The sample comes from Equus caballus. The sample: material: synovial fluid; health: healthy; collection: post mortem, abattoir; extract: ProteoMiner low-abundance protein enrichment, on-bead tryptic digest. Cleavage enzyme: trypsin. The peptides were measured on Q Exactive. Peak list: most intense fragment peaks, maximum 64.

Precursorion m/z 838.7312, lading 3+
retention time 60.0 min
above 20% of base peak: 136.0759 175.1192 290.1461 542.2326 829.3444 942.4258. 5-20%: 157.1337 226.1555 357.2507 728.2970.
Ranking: {"LPDADDIQYPSMLLLTADHDDR": "90%"}
PTMs: none
Formula: C108H168N28O39S
Intensity explained: 89%
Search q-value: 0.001
From protein: Prolyl endopeptidase (PREP, A0A9L0R1L6)
Position in protein: 627-648
Precursor neutral mass: 2513.172 Da
Stretches of unproven order: L1-L14, A17-D18, H19-D20
What each peak is:
136.08	imm Y
175.12	y1
290.15	y2
542.23	y4
728.30	y6
829.34	y7
942.43	y8